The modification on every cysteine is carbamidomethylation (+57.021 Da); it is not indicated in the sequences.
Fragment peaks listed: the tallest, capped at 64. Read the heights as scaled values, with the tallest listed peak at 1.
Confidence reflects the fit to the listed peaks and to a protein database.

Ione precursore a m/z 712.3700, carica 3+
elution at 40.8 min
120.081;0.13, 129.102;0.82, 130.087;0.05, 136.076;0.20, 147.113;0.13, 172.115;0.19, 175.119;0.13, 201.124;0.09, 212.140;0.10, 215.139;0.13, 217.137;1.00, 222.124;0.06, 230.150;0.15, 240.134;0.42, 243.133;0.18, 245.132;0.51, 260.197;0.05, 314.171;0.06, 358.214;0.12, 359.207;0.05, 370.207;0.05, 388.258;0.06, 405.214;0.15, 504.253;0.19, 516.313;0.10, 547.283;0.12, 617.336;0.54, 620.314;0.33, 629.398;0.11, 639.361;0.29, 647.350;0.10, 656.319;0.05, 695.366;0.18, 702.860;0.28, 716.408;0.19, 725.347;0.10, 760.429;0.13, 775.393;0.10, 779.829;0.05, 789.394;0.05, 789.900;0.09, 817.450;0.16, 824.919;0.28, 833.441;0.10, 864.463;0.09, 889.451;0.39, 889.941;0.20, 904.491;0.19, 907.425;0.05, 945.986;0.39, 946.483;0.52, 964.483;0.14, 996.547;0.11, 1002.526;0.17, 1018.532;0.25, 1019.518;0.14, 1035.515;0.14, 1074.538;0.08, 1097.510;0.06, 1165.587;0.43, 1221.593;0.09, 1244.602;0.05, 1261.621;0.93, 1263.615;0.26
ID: MLLEASTKPEMSTVINNTR [near certain, 99%]
Elemental formula: C89H155N25O31S2
Monoisotopic mass: 2134.0762 Da
Mass error: +5.6 ppm
Explained intensity: 53%
Bond coverage: 14 of 18
Protein: Protein SERAC1 (SERAC1, Q96JX3)
Residues: 507-525
Order not shown by the fragments: S6-T7, P9-E10, N16-T18
Annotated peaks:
175.119  y1
201.124  int TV
212.140  int TK-18
215.139  int LE-28
217.137  a2
230.150  int TK
243.133  int LE
245.132  b2
314.171  int LEA
358.214  b3
504.253  y4
617.336  y5
695.366  y12^2
716.408  y6
789.394  y14^2
789.900  y14^2 isotope
817.450  y7
824.919  y15^2
889.451  y16^2
904.491  y8
945.986  y17^2
946.483  y17^2 isotope
1002.526  y18^2
1035.515  y9
1244.602  y11-17
1261.621  y11

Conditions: Taxon: Homo sapiens. Cleavage enzyme: trypsin. Precursor fragmentation: HCD.